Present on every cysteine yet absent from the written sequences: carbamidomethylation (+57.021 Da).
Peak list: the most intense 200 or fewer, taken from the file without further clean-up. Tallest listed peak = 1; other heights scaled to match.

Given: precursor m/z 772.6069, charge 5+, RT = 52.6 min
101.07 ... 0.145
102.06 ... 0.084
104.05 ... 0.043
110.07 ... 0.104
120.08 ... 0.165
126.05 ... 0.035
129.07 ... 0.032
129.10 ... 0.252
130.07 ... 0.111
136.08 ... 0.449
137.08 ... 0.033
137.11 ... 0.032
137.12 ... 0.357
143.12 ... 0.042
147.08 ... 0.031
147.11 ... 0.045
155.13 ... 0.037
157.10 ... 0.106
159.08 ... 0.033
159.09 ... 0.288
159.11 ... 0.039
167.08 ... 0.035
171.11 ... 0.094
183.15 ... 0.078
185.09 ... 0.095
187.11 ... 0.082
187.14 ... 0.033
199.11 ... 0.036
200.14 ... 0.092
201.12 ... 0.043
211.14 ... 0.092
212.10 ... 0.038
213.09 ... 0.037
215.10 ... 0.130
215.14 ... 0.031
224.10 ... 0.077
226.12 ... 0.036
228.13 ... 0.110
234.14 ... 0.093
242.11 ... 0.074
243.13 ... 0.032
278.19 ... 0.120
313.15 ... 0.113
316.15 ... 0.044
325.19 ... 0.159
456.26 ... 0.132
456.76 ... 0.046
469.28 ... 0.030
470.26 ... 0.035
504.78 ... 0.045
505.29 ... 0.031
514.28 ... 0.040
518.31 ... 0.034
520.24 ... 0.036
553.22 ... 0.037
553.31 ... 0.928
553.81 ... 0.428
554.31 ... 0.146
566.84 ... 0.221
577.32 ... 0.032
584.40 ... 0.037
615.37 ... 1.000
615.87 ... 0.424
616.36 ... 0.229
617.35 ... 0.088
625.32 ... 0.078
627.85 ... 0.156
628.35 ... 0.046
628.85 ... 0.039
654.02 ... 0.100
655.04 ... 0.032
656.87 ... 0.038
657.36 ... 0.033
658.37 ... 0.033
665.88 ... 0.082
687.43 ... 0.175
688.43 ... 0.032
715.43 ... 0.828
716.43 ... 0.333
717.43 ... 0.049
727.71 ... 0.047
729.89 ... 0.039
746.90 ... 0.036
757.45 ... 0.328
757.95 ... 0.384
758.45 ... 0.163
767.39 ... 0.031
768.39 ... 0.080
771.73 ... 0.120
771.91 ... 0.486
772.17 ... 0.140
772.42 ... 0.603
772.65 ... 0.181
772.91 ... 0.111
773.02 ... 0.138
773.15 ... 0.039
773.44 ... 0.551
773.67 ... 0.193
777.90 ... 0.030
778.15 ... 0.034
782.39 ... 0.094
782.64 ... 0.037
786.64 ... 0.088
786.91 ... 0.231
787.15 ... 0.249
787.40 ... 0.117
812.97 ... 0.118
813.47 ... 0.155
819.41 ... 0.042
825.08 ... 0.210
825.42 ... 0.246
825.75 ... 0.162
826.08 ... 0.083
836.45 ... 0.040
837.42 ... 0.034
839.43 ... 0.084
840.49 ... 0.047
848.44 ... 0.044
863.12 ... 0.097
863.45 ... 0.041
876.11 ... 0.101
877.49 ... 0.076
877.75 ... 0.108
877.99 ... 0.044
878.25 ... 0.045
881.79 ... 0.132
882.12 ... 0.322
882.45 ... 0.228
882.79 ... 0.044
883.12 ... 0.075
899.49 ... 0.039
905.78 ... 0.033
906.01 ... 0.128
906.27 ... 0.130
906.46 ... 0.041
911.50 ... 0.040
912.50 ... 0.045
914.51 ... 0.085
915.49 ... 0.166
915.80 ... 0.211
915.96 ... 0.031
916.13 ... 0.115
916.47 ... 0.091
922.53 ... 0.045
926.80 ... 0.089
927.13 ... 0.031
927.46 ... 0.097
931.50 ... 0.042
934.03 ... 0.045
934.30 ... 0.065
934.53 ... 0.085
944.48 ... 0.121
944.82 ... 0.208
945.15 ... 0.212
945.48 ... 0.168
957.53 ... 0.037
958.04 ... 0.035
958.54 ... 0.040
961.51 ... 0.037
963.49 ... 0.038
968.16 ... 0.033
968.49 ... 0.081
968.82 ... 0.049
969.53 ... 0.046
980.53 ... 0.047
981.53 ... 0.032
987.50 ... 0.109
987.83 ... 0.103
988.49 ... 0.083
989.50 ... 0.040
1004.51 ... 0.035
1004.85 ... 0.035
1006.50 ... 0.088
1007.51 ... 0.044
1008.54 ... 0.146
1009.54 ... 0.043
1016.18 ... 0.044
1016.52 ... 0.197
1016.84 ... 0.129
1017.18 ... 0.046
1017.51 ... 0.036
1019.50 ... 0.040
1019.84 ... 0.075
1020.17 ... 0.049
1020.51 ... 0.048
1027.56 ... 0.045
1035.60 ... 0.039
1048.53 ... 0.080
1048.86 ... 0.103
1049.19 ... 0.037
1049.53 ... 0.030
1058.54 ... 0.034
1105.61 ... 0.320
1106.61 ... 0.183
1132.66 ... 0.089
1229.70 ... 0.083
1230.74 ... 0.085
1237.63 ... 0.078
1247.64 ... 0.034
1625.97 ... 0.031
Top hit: GLFRAAVPSGASTGIYEALELRDNDKTRYMGKGVSK as its M+1 isotope
ID confidence: 0.80
Next best: GLFRAAVPSGASTGIYEALELRDN[Deamidated]DKTRYMGKGVSK (confidence 0.10)
A deamidated peptide is hard to tell from a heavier isotope of the unmodified one.
Assignments (first sequence): immonium E at 102.06, immonium M at 104.05, immonium F at 120.08, y1-18 at 129.10, immonium Y at 136.08, immonium Y isotope at 137.08, a2 at 143.12, y1 at 147.11, b2 at 171.11, y4-17^2 at 187.11, int. PSG-18 at 224.10, y2 at 234.14, int. PSG at 242.11, int. PSGA at 313.15, b10-17^2 at 470.26, b11^2 at 514.28, b6 at 616.36, y11^2 at 627.85, y11^2 isotope at 628.35, y11^2 2nd isotope at 628.85, a7 at 687.43, a7 isotope at 688.43, b7 at 715.43, b7 isotope at 716.43, b7 2nd isotope at 717.43, y19^3 at 727.71, y21^3 at 825.08, y21^3 isotope at 825.42, y21^3 2nd isotope at 825.75, y21^3 3rd isotope at 826.08, b17^2 at 839.43, y23^3 at 881.79, y23^3 isotope at 882.12, y23^3 2nd isotope at 882.45, y23^3 3rd isotope at 882.79, y24^3 at 915.49, b19^2 at 931.50, y25^3 at 944.48, y25^3 isotope at 944.82, y26^3 at 968.16, y26^3 isotope at 968.49, y26^3 2nd isotope at 968.82, b20-17^2 at 987.50, y9-17 at 1008.54, y9-17 isotope at 1009.54, y28^3 at 1016.18, y28^3 isotope at 1016.52, y28^3 2nd isotope at 1016.84, y28^3 3rd isotope at 1017.18, b11 at 1027.56, y29^3 at 1048.53, y29^3 isotope at 1048.86, y29^3 2nd isotope at 1049.19, y29^3 3rd isotope at 1049.53

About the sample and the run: The material is from Homo sapiens. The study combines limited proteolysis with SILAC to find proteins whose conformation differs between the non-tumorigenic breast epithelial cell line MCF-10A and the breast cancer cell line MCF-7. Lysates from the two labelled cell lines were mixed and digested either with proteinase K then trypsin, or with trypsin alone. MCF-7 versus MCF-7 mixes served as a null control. Conditions of this sample: strain: MCF-7; material: cell lysate; method: SILAC, Q Exactive; silac pair: MCF-7 vs MCF-7 control. Protein digestion was performed with trypsin. Fragmentation by HCD.